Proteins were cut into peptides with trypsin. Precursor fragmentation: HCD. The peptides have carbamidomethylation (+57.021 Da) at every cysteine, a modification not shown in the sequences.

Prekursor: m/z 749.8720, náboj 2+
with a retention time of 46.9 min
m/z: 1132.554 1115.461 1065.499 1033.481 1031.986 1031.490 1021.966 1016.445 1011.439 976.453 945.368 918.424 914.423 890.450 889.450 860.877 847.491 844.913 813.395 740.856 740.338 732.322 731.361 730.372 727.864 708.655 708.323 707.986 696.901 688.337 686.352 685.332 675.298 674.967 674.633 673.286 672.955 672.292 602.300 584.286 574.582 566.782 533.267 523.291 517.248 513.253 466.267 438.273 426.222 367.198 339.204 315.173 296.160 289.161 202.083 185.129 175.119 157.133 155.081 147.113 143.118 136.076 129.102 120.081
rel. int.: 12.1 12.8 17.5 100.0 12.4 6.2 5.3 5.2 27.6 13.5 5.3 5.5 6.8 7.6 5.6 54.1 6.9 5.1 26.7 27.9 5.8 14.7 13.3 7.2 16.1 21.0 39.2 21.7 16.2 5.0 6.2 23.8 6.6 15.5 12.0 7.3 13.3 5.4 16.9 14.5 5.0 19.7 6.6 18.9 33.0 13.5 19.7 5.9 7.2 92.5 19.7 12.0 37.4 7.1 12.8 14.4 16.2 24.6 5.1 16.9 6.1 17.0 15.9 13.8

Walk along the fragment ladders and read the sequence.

Precursor (2+) at m/z 749.8720: neutral mass 1497.729 Da.

y ions: C-terminus first, starting mass water plus a proton (19.018):
y1 175.119: +156.101 = R
y2 289.161: +114.042 = N
y3 426.222: +137.061 = H
y4 513.253: +87.031 = S
y5 584.286: +71.033 = A
y6 685.332: +101.046 = T
y7 813.395: +128.063 = Q
y8 976.453: +163.058 = Y
y9 1033.481: +57.028 = G
y10 1132.554: +99.073 = V
Final y -> MH+: 366.18 = an unread stretch

b series, reading in from the N-terminus, initial value a proton (1.007):
b? 296.160: +295.153 = an unread stretch
b? 367.198: +71.038 = A
b? 466.267: +99.069 = V
b? 523.291: +57.024 = G
b? 686.352: +163.061 = Y

Putting the steps together: [295.153 Da]AVGYQTASHNR. This is not a full sequence.

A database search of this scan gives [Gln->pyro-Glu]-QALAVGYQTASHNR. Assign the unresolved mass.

Gap 295.153 -> [Gln->pyro-Glu]-QAL (295.153)
Its calculated mass is 1497.732 Da, and the precursor gives 1497.729.

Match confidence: confident
Labelled peaks: imm Y at 136.076, a2 at 155.081, int AL-28 at 157.133, y1 at 175.119, int AL at 185.129, y2 at 289.161, b3 at 296.160, a4 at 339.204, b4 at 367.198, y3 at 426.222, a5 at 438.273, b5 at 466.267, y4 at 513.253, y9^2 at 517.248, b6 at 523.291, y10^2 at 566.782, y5 at 584.286, y11^2 at 602.300, y6 at 685.332, b7 at 686.352, prec-18^2 at 740.856, y7 at 813.395, y8 at 976.453, y9-17 at 1016.445, y9 at 1033.481, y10 at 1132.554